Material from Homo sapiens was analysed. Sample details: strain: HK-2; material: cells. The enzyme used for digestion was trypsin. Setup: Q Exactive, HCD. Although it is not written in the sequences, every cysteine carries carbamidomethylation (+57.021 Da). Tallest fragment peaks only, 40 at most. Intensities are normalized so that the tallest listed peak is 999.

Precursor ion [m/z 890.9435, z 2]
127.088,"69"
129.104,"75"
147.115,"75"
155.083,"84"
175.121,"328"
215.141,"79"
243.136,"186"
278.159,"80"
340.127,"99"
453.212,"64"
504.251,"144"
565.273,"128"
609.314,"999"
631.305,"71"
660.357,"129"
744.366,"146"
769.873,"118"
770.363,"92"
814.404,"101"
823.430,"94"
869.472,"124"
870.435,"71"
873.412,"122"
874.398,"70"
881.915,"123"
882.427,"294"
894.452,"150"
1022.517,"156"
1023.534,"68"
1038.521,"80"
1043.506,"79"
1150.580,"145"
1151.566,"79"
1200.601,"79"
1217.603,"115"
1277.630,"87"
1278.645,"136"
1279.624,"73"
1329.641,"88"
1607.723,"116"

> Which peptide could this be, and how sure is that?
LEMEQQQAYRPEMK
ID confidence: fairly confident
Other candidates: none in contention

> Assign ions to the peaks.
147.115 (y1); 278.159 (y2); 504.251 (y4); 660.357 (y5); 823.430 (y6); 894.452 (y7); 1022.517 (y8); 1150.580 (y9); 1278.645 (y10); 769.873 (y12^2); 243.136 (b2); 1277.630 (b10); 129.104 (y1-H2O); 631.305 (y10-NH3^2); 215.141 (a2); 881.915 (p-H2O^2); 882.427 (p-NH3^2)

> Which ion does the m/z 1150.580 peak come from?
The signal at m/z 1150.580 is annotated y9: the last 9 residues (QQAYRPEMK), charge 1+.